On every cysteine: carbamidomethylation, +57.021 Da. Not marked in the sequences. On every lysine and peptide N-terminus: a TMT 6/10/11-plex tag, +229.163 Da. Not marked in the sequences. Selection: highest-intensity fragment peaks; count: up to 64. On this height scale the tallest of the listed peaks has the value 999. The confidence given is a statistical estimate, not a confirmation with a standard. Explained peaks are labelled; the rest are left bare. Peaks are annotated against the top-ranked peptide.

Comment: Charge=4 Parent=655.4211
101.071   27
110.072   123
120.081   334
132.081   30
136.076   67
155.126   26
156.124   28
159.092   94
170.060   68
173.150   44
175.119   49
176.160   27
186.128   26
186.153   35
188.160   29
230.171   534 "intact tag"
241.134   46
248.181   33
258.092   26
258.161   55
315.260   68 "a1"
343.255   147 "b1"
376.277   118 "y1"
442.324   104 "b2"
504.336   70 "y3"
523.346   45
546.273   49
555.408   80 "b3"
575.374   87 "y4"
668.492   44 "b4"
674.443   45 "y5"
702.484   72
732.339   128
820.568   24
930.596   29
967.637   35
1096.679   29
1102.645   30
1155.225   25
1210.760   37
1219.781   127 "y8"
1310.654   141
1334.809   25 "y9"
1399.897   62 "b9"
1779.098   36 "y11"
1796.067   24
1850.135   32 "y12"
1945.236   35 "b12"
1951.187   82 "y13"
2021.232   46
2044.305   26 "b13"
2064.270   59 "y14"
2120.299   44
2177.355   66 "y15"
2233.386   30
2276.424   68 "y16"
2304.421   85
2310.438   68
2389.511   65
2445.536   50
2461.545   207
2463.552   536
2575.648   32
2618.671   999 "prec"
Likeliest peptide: LVLLTASKDSTKVAGAK
How sure: 0.99
Modifications: only the fixed ones | Theoretical neutral mass: 2617.6554 Da | Precursor mass error: -0.0 ppm | Matched intensity: 49% | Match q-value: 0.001 | From protein: FLYWCH family member 2 (FLYWCH2, Q96CP2) | Protein positions: 42-58 | Taxon: Homo sapiens | Measured neutral mass: 2617.655 Da | Order not shown by the fragments: S7-K8, S10-K12, G15-A16

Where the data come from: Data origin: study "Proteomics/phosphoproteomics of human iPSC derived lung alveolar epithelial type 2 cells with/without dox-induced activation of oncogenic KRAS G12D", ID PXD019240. The origin of the sample is Homo sapiens. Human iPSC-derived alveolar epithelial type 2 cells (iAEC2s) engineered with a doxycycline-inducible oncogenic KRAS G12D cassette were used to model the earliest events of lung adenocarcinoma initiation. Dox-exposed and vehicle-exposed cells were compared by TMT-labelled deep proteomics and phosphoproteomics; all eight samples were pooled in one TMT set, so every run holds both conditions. Recorded for this sample: strain: iPSC line with NKX2-1 GFP and SFTPC tdTomato reporters; material: iPSC-derived alveolar epithelial type 2 cells; genotype: doxycycline-inducible KRAS G12D in AAVS1; extract: whole proteome; tmt mix: doxycycline vs vehicle. The peptides result from digestion with trypsin. The instrument used was Q Exactive HF-X. Peaks come from MaxQuant's processed lists, in which most multiply charged fragments are given as 1+.